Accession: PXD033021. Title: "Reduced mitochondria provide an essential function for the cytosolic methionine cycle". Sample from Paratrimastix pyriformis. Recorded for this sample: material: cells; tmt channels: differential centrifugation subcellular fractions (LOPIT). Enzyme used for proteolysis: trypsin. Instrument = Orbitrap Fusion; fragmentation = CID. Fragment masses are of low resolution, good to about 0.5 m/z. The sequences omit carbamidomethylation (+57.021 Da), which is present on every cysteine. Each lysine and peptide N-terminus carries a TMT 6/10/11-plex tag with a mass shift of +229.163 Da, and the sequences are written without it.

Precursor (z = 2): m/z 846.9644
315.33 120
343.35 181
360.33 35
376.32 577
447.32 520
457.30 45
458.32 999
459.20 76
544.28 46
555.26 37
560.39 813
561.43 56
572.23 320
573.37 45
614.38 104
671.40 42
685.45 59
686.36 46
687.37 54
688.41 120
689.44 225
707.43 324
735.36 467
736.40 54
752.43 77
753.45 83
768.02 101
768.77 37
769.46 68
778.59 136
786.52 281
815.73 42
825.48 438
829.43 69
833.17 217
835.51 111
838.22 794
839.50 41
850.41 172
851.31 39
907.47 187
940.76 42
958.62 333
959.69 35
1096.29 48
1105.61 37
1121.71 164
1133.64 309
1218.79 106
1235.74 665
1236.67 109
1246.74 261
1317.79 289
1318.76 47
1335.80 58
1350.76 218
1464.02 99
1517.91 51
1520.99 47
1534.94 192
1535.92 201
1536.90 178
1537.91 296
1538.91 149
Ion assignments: 315.33 = a_1, 343.35 = b_1, 376.32 = y_1, 447.32 = y_2, 458.32 = b_2, 459.20 = b_2 13C, 544.28 = a_3, 555.26 = b_3-NH3, 560.39 = y_3, 572.23 = b_3, 573.37 = b_3 13C, 671.40 = y_4-H2O, 689.44 = y_4, 707.43 = a_4, 735.36 = b_4, 736.40 = b_4 13C, 769.46 = y_5-NH3, 786.52 = y_5, 838.22 = prec-H2O++, 850.41 = b_5, 851.31 = b_5 13C, 907.47 = b_6, 958.62 = y_7, 959.69 = y_7 13C, 1105.61 = a_8, 1121.71 = y_8, 1133.64 = b_8, 1235.74 = y_9, 1236.67 = y_9 13C, 1246.74 = b_9, 1317.79 = b_10, 1318.76 = b_10 13C, 1350.76 = y_10
Putative peptide: LDNYDGPELAK (prob. 99%)
Mods: only the fixed ones
Molecular formula: C70[13C]8H123N15[15N]2O24
Intensity explained: 73%
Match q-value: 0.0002
Organism: Paratrimastix pyriformis
Order taken from the database: none